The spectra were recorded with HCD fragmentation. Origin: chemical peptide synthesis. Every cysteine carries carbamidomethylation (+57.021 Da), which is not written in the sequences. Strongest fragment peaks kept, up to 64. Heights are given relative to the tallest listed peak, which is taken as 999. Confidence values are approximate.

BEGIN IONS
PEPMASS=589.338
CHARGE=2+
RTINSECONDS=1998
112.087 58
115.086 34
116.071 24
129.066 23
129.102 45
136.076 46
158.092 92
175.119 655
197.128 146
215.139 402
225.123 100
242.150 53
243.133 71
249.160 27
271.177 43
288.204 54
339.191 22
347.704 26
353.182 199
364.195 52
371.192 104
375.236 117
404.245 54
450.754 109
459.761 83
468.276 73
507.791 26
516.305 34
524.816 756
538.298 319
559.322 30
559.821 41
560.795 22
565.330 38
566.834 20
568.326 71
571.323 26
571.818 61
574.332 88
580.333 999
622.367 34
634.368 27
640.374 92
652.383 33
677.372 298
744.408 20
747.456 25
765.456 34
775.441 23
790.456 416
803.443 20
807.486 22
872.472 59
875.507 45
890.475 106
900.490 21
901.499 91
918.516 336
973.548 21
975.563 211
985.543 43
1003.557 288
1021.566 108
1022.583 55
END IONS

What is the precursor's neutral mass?
Multiplying (m/z − 1.00728) by 2 gives a neutral mass of 1176.661 Da.

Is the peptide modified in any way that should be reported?
Nope.

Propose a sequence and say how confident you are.
ELQLRYSLR
Estimated probability: 0.99

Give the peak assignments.
mz,ion
175.119,y1
288.204,y2
375.236,y3
538.298,y4
347.704,y5(2+)
807.486,y6
404.245,y6(2+)
468.276,y7(2+)
524.816,y8(2+)
243.133,b2
371.192,b3
640.374,b5
803.443,b6
890.475,b7
1003.557,b8
158.092,y1-17
271.177,y2-17
677.372,y5-17
339.191,y5-17(2+)
790.456,y6-17
918.516,y7-17
459.761,y7-17(2+)
516.305,y8-17(2+)
225.123,b2-18
353.182,b3-18
622.367,b5-18
872.472,b7-18
985.543,b8-18
215.139,a2
775.441,a6
975.563,a8
580.333,parent-18(2+)
242.150,int. LQ
112.087,imm R-17
136.076,imm Y

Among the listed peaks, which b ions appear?
b2, b3, b5, b6, b7 and b8.

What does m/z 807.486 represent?
The annotation at m/z 807.486 is y6, which stands for the last 6 residues (LRYSLR), charge 1+.

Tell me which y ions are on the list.
y1, y2, y3, y4, y5, y6, y7 and y8.